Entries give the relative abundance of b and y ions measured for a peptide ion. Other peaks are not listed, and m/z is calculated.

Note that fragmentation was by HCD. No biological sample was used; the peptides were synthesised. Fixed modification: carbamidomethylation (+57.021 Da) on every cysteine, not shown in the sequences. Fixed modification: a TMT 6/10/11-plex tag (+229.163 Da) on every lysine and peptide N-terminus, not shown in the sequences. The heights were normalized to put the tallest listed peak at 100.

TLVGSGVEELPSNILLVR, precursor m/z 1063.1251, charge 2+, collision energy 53
175.12	35	y1
274.19	6	y2
331.22	100	b1
387.27	3	y3
444.30	38	b2
500.36	2	y4
543.37	15	b3
600.39	8	b4
613.44	1	y5
687.42	6	b5
744.45	17	b6
843.51	6	b7
911.57	1	y8
972.56	5	b8
1101.60	3	b9

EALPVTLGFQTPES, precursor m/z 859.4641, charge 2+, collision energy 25
235.09	3	y2
332.15	100	y3
359.21	1	b1
430.25	3	b2
433.19	24	y4
543.33	24	b3
561.25	3	y5
739.46	17	b5
765.34	2	y7
840.50	14	b6
878.43	1	y8
953.59	20	b7
979.47	1	y9
1010.61	16	b8
1157.68	18	b9
1175.59	2	y11
1285.74	19	b10
1386.78	46	b11

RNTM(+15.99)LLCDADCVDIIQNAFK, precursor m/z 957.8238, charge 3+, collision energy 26
376.28	28	y1
418.75	7	y5(2+)
475.29	3	y6(2+)
487.79	3	b6(2+)
523.34	34	y2
594.38	24	y3
625.32	38	b8(2+)
660.83	7	b9(2+)
708.42	48	y4
718.35	45	b10(2+)
798.36	17	b11(2+)
836.48	59	y5
847.90	17	b12(2+)
905.41	100	b13(2+)
949.57	38	y6
961.95	55	b14(2+)
974.57	3	b6
1018.49	34	b15(2+)
1062.65	17	y7
1082.52	24	b16(2+)
1139.55	14	b17(2+)
1177.68	10	y8
1436.78	3	y10

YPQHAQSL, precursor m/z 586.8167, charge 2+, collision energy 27
110.07	7	imm(H)
132.10	4	y1
347.19	11	y3
378.21	30	b4(2+)
393.23	12	b1
413.72	57	b5(2+)
418.23	3	y4
477.75	100	b6(2+)
521.27	45	b7(2+)
555.29	7	y5
618.34	24	b3
755.40	24	b4
780.40	5	y7
826.44	28	b5

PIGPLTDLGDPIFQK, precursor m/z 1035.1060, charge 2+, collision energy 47
327.22	31	b1
376.28	92	y1
440.31	100	b2
497.33	76	b3
504.33	36	y2
594.38	5	b4
651.40	36	y3
707.47	14	b5
764.49	7	y4
808.51	5	b6
861.54	26	y5
923.54	26	b7
976.57	1	y6
1036.62	2	b8
1093.65	3	b9
1146.67	1	y8
1208.67	6	b10

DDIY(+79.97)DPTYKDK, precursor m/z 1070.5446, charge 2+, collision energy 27
345.20	24	b1
376.28	59	y1
460.22	32	b2
491.30	8	y2
573.31	8	b3
605.37	12	y6(2+)
816.34	6	b4
825.40	2	b9(2+)
840.94	9	y9(2+)
848.56	6	y3
882.91	17	b10(2+)
898.45	19	y10(2+)
931.36	100	b5
1011.62	5	y4
1129.47	2	b7
1209.72	72	y6
1324.75	4	y7
1567.78	3	y8
1680.86	5	y9
1764.81	10	b10
1795.89	4	y10

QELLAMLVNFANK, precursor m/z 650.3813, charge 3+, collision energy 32
120.08	82	imm(F)
354.72	4	y4(2+)
376.28	33	y1
461.27	6	y6(2+)
490.32	67	y2
561.36	82	y3
600.36	16	b3
708.42	37	y4
713.44	22	b4
784.48	100	b5
822.47	59	y5
915.52	96	b6
921.54	14	y6
1028.60	49	b7
1034.62	4	y7
1127.67	16	b8
1241.71	6	b9

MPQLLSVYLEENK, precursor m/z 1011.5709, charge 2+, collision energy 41
361.21	100	b1
376.28	41	y1
458.26	6	b2
490.32	34	y2
586.32	41	b3
619.36	23	y3
699.41	24	b4
748.40	19	y4
812.49	16	b5
861.49	17	y5
899.52	17	b6
998.59	7	b7
1024.55	18	y6
1123.62	4	y7
1161.65	3	b8
1210.65	8	y8
1323.74	2	y9

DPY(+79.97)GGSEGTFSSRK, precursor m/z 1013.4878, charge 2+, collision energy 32
345.20	100	b1
376.28	9	y1
532.38	1	y2
619.41	2	y3
671.35	1	y11(2+)
685.28	1	b3
706.44	3	y4
799.32	1	b5
825.85	2	b13(2+)
841.39	53	y13(2+)
853.51	2	y5
954.56	1	y6
1011.58	6	y7
1015.40	4	b7
1140.62	1	y8
1227.65	1	y9
1284.67	1	y10
1341.70	1	y11
1681.78	12	y13

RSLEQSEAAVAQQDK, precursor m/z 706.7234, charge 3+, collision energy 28
237.16	1	b2(2+)
310.18	1	y3(2+)
358.22	8	b4(2+)
374.21	2	y4(2+)
376.28	53	y1
386.27	2	b1
409.73	2	y5(2+)
422.25	8	b5(2+)
465.76	11	b6(2+)
473.30	2	b2
491.30	35	y2
530.29	78	b7(2+)
565.80	93	b8(2+)
586.39	1	b3
601.32	100	b9(2+)
619.36	40	y3
650.86	27	b10(2+)
686.38	16	b11(2+)
715.43	7	b4
747.42	26	y4
750.40	4	b12(2+)
814.43	2	b13(2+)
818.46	49	y5
823.43	1	y13(2+)
843.49	4	b5
871.95	2	b14(2+)
917.53	11	y6
930.52	3	b6
988.56	5	y7
1059.56	17	b7
1130.60	13	b8
1201.64	29	b9
1300.71	6	b10
1371.74	7	b11
1499.80	2	b12